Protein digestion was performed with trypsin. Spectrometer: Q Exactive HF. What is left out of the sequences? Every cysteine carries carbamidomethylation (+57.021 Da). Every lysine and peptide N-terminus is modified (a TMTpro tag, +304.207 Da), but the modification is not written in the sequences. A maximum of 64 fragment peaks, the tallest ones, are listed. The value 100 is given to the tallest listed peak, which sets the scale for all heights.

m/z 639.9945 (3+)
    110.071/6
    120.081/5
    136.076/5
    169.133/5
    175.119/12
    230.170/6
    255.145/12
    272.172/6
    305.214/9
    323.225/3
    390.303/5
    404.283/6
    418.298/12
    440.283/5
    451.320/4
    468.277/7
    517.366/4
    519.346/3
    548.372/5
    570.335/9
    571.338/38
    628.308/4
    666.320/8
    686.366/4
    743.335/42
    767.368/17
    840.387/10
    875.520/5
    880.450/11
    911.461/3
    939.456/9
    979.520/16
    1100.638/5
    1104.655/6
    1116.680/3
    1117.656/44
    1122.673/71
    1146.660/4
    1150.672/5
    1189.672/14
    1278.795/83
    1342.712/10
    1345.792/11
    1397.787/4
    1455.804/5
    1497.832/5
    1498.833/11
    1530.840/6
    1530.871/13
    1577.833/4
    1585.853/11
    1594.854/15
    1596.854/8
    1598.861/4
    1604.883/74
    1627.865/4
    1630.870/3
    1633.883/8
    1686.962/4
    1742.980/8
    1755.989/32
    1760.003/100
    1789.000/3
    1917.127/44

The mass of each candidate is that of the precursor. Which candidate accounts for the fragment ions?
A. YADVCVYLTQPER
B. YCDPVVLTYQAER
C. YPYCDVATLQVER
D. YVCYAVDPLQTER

B

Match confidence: confident, 99%
Ions assigned: 136.076 [imm. Y]; 175.119 [y1]; 305.214 [intact tag]; 440.283 [a1]; 468.277 [b1]; 628.308 [b2]; 666.320 [y5]; 743.335 [b3]; 767.368 [y6]; 840.387 [b4]; 880.450 [y7]; 911.461 [a5]; 939.456 [b5]; 979.520 [y8]